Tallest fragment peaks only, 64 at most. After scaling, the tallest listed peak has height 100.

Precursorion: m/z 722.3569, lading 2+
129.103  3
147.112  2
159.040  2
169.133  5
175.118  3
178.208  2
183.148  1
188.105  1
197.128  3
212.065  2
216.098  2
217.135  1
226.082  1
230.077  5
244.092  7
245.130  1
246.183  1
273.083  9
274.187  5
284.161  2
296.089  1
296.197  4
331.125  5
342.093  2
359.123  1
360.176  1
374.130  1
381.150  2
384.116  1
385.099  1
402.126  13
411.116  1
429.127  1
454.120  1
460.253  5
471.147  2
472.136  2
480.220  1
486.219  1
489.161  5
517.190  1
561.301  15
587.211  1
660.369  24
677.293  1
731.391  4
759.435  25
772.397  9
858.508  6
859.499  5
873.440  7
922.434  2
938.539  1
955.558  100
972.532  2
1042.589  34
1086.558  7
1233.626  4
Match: [+43.0058]-DNESPVVVTGEVR 85%
Mods: carbamylation on the N-terminus; Intensity explained: 79%; Bonds covered: 11 of 12; Source protein: Superoxide dismutase [Cu-Zn] (LOC113505811, A0A7E5WV88); Organism: Trichoplusia ni; Order not shown by the fragments: G10-E11
Assigned peaks: 159.040 b(1), 169.133 int. PV-CO, 175.118 y(1), 197.128 int. PV, 216.098 int. NE-CO, 226.082 int. NE-H2O, 244.092 int. NE, 273.083 b(2), 274.187 y(2), 284.161 int. SPV, 296.197 int. PVV, 331.125 int. NES, 374.130 a(3), 384.116 b(3)-H2O, 385.099 b(3)-NH3, 402.126 b(3), 460.253 y(4), 471.147 b(4)-H2O, 472.136 b(4)-NH3, 489.161 b(4), 561.301 y(5), 660.369 y(6), 759.435 y(7), 858.508 y(8), 938.539 y(9)-NH3, 955.558 y(9), 1042.589 y(10)

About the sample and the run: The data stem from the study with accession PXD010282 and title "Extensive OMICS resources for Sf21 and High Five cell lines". The study covers Spodoptera frugiperda and Trichoplusia ni. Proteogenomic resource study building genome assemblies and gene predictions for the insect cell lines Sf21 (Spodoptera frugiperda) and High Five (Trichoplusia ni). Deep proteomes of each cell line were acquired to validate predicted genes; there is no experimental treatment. Sample conditions: strain: High Five; material: cells; extract: tryptic peptides, high pH reversed-phase prefractionated; method: MaxQuant Andromeda peak list, HCD FTMS. Protein cleavage by trypsin. Fragments with a clear isotope pattern were recalculated as singly charged ions.